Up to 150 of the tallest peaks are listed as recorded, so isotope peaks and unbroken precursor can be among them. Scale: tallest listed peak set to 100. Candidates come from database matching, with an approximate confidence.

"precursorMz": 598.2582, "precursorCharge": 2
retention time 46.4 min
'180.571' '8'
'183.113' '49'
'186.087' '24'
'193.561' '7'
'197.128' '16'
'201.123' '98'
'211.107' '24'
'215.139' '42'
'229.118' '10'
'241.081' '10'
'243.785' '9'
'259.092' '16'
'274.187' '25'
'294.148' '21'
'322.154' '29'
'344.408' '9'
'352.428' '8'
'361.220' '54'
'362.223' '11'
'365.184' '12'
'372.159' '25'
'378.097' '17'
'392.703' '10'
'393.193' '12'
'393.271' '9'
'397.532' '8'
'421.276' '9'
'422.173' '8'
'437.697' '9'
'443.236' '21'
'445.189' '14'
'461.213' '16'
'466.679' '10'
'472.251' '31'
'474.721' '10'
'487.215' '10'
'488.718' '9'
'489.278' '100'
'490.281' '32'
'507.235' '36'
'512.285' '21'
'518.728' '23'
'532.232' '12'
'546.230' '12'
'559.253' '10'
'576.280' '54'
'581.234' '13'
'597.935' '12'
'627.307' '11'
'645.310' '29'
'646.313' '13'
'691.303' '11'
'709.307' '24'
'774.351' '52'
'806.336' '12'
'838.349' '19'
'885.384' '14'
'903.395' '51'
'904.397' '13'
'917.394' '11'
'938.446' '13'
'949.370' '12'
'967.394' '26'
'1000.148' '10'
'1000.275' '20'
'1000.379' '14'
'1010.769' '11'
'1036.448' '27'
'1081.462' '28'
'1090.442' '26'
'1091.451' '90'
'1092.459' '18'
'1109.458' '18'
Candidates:
1. EVEEW[Oxidation]NAM[Oxidation]R - 90%
Modifications: oxidation on W5 and oxidation on M8; Formula: C49H74N14O19S; Theoretical neutral mass: 1194.4975 Da; Precursor mass error: +3.6 ppm; Taxon: Chlorobaculum tepidum; Measured neutral mass: 1194.502 Da
Labelled peaks:
- 322.154: y2 +M[Oxidation]R
- 393.193: y3 +A
- 507.235: y4 +N
- 709.307: y5 +W[Oxidation]
- 838.349: y6 +E
- 967.394: y7 +E
- 229.118: b2 +EV
- 443.236: y4-CH4SO
- 645.310: y5-CH4SO
- 774.351: y6-CH4SO
- 903.395: y7-CH4SO
- 949.370: y7-H2O
- 211.107: b2-H2O
- 201.123: a2
- 646.313: y5-CH4SO isotope
- 904.397: y7-CH4SO isotope

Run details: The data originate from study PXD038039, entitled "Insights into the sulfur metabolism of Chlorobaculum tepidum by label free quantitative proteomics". Material from Chlorobaculum tepidum TLS was analysed. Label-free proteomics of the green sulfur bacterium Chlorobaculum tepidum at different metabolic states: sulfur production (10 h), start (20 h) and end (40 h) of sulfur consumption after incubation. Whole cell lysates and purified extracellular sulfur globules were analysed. Recorded for this sample: material: whole cell lysate; time: 20 hours post incubation. The proteins had been digested by trypsin. Spectra were acquired by HCD fragmentation.